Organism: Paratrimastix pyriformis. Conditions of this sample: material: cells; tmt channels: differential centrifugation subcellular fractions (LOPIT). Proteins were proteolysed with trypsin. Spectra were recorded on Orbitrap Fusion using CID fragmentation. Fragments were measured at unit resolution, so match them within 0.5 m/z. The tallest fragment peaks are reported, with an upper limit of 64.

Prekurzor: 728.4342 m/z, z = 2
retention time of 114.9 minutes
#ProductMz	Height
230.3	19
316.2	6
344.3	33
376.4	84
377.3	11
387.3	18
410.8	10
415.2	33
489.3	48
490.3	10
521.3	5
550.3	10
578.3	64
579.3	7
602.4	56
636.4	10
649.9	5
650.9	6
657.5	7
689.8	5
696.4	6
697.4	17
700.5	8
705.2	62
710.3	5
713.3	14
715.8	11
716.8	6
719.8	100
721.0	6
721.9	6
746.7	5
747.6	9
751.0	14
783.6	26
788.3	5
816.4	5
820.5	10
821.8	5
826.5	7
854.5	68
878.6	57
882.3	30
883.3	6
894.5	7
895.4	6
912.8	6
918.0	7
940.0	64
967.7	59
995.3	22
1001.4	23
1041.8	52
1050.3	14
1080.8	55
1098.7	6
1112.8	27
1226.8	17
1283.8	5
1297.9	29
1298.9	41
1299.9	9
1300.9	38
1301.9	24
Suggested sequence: [TMT6plex]-NAYFELIK[TMT6plex]
ID confidence: 99%
Elemental formula: C64[13C]8H112N12[15N]2O17 | Monoisotopic mass: 1454.8539 Da | Share of listed intensity explained: 57% | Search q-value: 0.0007 | From protein: Uncharacterized protein (PAPYR_8233, A0ABQ8UEF8) | Position in protein: 76-83 | Protein's organism: Paratrimastix pyriformis
Interpreted peaks: 719.8 is precursor-H2O++ | 376.4 is y1+ | 854.5 is b5+ | 578.3 is b3+ | 967.7 is b6+ | 878.6 is y5+ | 602.4 is y3+ | 1080.8 is b7+ | 1041.8 is y6+ | 489.3 is y2+ | 344.3 is b1+ | 415.2 is b2+ | 1112.8 is y7+ | 387.3 is a2+ | 697.4 is a4+ | 377.3 is y1+ 13C | 490.3 is y2+ 13C | 550.3 is a3+ | 826.5 is a5+ | 579.3 is b3+ 13C | 316.2 is a1+